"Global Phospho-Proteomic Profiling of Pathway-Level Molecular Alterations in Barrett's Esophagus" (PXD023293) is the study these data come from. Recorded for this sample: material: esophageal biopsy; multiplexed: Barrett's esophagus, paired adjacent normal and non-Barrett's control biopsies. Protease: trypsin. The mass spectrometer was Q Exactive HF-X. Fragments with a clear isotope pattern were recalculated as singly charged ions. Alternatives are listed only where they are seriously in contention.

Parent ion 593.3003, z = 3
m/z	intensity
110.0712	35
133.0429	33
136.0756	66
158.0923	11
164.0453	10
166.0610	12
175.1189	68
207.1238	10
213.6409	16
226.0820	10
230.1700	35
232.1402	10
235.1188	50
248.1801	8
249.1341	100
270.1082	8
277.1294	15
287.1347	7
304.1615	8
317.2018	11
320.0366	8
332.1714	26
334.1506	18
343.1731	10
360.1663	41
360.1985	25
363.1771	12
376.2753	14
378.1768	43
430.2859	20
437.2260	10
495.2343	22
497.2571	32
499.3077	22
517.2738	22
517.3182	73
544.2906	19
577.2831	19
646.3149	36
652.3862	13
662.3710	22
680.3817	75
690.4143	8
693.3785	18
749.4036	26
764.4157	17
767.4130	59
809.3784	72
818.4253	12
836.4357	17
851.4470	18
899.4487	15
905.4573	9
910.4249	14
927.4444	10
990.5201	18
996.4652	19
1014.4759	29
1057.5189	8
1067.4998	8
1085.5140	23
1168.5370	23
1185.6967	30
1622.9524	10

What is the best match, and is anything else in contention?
{"(tmt)-SISYSC(cam)SAVPHQGR": 0.99}

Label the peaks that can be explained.
Imm-H = 110.07 | Imm-C(cam) = 133.04 | Imm-Y = 136.08 | y1-17 = 158.09 | y1 = 175.12 | internal-PH-28 = 207.12 | tag ion = 230.17 | y2 = 232.14 | internal-PH = 235.12 | y4^2 = 249.13 | b1 = 317.20 | y3-17 = 343.17 | y3 = 360.20 | internal-PHQ = 363.18 | b2 = 430.29 | y4 = 497.26 | b3-18 = 499.31 | b3 = 517.32 | y5-17 = 577.28 | a4 = 652.39 | b4-18 = 662.37 | b4 = 680.38 | y6 = 693.38 | b5-18 = 749.40 | y7 = 764.42 | b5 = 767.41 | y8 = 851.45 | a6 = 899.45 | b6 = 927.44 | b7-18 = 996.47 | b7 = 1014.48 | a8 = 1057.52 | b8-18 = 1067.50 | b8 = 1085.51

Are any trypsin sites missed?
It has none.